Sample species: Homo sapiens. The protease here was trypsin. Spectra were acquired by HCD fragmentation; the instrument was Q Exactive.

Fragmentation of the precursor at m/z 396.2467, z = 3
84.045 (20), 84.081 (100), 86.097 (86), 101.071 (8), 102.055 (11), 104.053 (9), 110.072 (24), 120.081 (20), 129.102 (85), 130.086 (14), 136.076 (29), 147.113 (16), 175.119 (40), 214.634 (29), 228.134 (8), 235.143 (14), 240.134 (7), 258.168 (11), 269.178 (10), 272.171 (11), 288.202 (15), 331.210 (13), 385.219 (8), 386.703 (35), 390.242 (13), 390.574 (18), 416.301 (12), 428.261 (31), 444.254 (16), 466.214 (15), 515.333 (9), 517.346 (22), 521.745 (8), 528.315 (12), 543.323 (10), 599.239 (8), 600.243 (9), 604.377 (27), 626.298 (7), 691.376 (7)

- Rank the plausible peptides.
    QKLNVSTKLR	0.99

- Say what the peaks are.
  [(175.12, "y1"), (288.20, "y2"), (416.30, "y3"), (517.35, "y4"), (604.38, "y5"), (240.13, "b2-NH3"), (120.08, "b2-H2O^2"), (101.07, "a1"), (390.24, "precursor-H2O^3"), (390.57, "precursor-NH3^3"), (84.05, "imm. Q-NH3"), (84.08, "imm. K-NH3"), (86.10, "imm. L/I")]

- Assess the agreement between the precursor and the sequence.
  The error is -0.9 ppm relative to the theoretical m/z of 396.2471.

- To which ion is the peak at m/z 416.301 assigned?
  You are looking at y3 at m/z 416.301, which corresponds to the last 3 residues (KLR), charge 1+.

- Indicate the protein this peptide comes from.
  Myosin-11 (MYH11, P35749), residues 1330 to 1339.